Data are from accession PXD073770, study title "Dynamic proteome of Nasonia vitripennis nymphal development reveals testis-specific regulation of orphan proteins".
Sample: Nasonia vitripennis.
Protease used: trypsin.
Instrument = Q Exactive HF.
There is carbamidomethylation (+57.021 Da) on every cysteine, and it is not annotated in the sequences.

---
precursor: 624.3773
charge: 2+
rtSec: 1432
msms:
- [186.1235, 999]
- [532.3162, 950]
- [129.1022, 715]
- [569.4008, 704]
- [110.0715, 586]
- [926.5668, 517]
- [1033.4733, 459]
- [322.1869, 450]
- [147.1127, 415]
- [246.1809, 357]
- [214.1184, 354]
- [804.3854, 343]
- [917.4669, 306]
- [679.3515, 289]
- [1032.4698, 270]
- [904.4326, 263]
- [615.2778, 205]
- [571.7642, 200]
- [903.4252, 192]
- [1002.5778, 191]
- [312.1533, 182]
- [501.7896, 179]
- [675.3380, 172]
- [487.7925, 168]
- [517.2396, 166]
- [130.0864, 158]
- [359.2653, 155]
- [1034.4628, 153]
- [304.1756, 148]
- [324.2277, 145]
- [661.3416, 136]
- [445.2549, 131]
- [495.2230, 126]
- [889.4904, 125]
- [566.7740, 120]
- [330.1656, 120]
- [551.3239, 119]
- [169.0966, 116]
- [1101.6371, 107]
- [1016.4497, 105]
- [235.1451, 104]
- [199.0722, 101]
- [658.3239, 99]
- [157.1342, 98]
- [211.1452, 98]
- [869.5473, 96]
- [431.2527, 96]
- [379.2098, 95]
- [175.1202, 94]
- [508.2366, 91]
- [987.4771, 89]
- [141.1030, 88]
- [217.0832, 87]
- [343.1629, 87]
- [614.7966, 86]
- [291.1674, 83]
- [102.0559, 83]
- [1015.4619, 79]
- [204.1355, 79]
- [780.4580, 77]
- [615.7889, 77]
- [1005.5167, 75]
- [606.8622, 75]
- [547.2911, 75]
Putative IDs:
1. ALHGGKDPLLVK (0.99)
Molecular formula: C57H98N16O15; Calculated mass: 1246.7398 Da; Bonds covered: 7 of 11; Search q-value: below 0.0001; Order taken from the database: A1-L2, G5-D7, P8-L9
Peak assignments:
int(GK) 186.1235
y10(2+) 532.3162
y1-18 129.1022
y5 569.4008
H immonium 110.0715
y9 926.5668
b3 322.1869
y1 147.1127
y2 246.1809
b7 679.3515
b10 1002.5778
b10(2+) 501.7896
y1-17 130.0864
y3 359.2653
b3-18 304.1756
int(PLL) 324.2277
b7-18 661.3416
b9 889.4904
b11(2+) 551.3239
b11 1101.6371
a2 157.1342
int(PL) 211.1452
y8 869.5473
b4 379.2098